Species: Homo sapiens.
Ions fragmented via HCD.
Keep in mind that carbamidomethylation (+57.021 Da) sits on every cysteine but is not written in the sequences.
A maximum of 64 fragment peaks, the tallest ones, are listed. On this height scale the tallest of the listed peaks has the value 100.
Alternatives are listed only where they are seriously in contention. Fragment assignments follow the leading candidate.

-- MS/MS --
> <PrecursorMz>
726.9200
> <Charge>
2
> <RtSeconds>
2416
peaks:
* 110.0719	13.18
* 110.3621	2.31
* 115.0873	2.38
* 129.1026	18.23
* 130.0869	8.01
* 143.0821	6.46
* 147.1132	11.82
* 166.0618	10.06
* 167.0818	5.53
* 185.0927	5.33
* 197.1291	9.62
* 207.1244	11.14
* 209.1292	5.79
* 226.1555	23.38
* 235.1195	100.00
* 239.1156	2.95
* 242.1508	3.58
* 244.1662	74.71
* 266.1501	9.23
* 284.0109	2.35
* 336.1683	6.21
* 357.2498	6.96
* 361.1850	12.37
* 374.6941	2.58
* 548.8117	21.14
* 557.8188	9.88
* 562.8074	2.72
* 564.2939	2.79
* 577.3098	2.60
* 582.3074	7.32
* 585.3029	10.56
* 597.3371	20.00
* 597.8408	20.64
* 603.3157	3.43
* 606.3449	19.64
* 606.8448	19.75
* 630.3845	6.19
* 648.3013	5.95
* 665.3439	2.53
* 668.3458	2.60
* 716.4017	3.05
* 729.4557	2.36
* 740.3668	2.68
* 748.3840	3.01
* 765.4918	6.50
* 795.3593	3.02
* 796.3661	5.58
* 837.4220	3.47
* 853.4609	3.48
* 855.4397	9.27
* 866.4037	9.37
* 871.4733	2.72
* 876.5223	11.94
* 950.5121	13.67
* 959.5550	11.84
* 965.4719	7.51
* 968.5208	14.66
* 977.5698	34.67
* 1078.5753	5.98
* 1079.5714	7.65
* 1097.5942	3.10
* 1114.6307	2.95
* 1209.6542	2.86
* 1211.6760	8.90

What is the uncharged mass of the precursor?
1451.825 Da = 2 × (m/z − 1.00728).

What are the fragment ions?
m/z 110.0719: imm H
m/z 115.0873: a2
m/z 129.1026: y1-H2O
m/z 130.0869: y1-NH3
m/z 143.0821: b2
m/z 147.1132: y1
m/z 197.1291: int. VP
m/z 207.1244: int. PH-CO
m/z 226.1555: y2-H2O
m/z 235.1195: int. PH
m/z 239.1156: int. HT
m/z 242.1508: b3
m/z 244.1662: y2
m/z 336.1683: int. PHT
m/z 357.2498: y3
m/z 548.8117: y10-H2O 2+
m/z 557.8188: y10 2+
m/z 577.3098: b6
m/z 582.3074: int. PHTFV
m/z 597.3371: y11-H2O 2+
m/z 597.8408: y11-H2O 2+ M+1
m/z 606.3449: y11 2+
m/z 606.8448: y11 2+ M+1
m/z 630.3845: y6
m/z 729.4557: y7
m/z 876.5223: y8
m/z 959.5550: y9-H2O
m/z 977.5698: y9
m/z 1078.5753: b11-H2O
m/z 1079.5714: b11-H2O M+1
m/z 1097.5942: y10-NH3
m/z 1114.6307: y10
m/z 1211.6760: y11

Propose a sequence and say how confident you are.
#1 AAVPHTFVTTALPK (strong, 90%)